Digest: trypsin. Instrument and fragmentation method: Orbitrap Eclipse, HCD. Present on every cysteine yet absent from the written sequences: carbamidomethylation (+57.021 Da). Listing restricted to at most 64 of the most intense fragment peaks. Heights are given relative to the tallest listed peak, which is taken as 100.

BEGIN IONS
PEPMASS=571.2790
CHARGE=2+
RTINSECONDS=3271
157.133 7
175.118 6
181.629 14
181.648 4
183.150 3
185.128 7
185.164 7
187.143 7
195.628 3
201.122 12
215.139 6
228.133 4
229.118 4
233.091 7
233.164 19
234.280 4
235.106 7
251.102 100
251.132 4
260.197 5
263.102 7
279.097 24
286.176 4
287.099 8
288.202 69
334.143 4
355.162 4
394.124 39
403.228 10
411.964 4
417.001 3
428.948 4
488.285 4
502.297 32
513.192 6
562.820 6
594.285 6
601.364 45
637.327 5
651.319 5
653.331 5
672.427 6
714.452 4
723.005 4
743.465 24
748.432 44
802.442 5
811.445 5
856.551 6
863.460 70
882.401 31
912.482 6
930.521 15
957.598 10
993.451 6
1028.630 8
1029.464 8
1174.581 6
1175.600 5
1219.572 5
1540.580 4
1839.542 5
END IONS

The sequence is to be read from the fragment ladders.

The precursor is at m/z 571.2790, its charge is 2+, and its neutral mass is 1140.543 Da.

y series, read from the C-terminus, starting from water plus a proton (19.018):
y1 175.118: +156.100 = R
y2 288.202: +113.084 = L/I
y3 403.228: +115.026 = D
y4 502.297: +99.069 = V
y5 601.364: +99.067 = V
y6 748.432: +147.068 = F
y7 863.460: +115.028 = D
MH+ minus the last y ion: 278.09 = perhaps D + Y, or F + M, or M + M(+15.99) (order unknown)

The b-ion series, read from the N-terminus, with a start of 1.007 (one proton):
b2 279.097: +278.090 = perhaps D + Y, or F + M, or M + M(+15.99) (order unknown)
b3 394.124: +115.027 = D

So far the sequence reads [278.090]DFVVDLR, with masses in place of the unread parts. Read L as L or I.

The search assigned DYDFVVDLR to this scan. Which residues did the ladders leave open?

The gap of 278.090 is DY, calculated 278.090.
Total: 1140.545 Da calculated, 1140.543 Da from the precursor.

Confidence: 99%
Labelled peaks: 251.102 = a2; 863.460 = y7; 288.202 = y2; 601.364 = y5; 748.432 = y6; 394.124 = b3; 502.297 = y4; 279.097 = b2; 201.122 = DL-CO internal; 403.228 = y3; 235.106 = DF-CO internal; 263.102 = DF internal; 175.118 = y1; 229.118 = DL internal